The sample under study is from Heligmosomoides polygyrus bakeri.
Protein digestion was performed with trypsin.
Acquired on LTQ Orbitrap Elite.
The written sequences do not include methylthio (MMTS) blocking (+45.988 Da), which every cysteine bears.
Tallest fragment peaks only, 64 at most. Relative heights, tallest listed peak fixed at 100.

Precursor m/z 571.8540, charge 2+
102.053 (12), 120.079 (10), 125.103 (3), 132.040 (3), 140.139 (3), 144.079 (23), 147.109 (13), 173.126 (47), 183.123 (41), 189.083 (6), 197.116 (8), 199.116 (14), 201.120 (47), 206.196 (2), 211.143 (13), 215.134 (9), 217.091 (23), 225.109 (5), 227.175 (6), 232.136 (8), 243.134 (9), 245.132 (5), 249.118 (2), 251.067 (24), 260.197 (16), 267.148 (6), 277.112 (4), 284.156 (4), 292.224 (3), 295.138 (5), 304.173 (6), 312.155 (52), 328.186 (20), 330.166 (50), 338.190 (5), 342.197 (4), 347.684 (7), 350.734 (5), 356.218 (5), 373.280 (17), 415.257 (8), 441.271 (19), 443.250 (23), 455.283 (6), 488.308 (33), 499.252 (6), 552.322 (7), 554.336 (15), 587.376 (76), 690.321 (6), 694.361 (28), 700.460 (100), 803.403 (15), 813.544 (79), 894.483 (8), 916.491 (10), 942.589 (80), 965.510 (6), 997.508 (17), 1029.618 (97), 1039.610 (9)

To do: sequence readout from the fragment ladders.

The precursor's neutral mass is 1141.693 Da, given m/z 571.8540 and charge 2+.

The y ions, taken from the C-terminus, build up from water plus a proton (19.018):
y2 260.197: +241.179 = a gap, perhaps K + L/I
y3 373.280: +113.083 = L/I
y4 488.308: +115.028 = D
y5 587.376: +99.068 = V
y6 700.460: +113.084 = L/I
y7 813.544: +113.084 = L/I
y8 942.589: +129.045 = E
y9 1029.618: +87.029 = S
Last y ion to MH+: 113.08 = L/I

From the N-terminus, the b series, with one proton (1.007) as its origin:
b2 201.120: +200.113 = a gap, perhaps L/I + S, or T + V
b3 330.166: +129.046 = E
b4 443.250: +113.084 = L/I

What the steps support is LSELLVDL<gap 241.179>; they leave the rest open. Read L as L or I.

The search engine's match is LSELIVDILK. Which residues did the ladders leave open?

The gap of 241.179 is LK, calculated 241.179.
The whole peptide comes to 1141.696 Da, against 1141.693 measured.

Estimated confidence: 99%
Annotated peaks:
m/z 102.053: immonium E
m/z 173.126: a2
m/z 201.120: b2
m/z 227.175: internal-LI
m/z 243.134: internal-EL
m/z 260.197: y2
m/z 312.155: b3-H2O
m/z 328.186: internal-IVD
m/z 330.166: b3
m/z 350.734: y6++
m/z 356.218: internal-ELI
m/z 373.280: y3
m/z 415.257: a4
m/z 441.271: internal-LIVD
m/z 443.250: b4
m/z 455.283: internal-ELIV
m/z 488.308: y4
m/z 587.376: y5
m/z 700.460: y6
m/z 813.544: y7
m/z 942.589: y8
m/z 1029.618: y9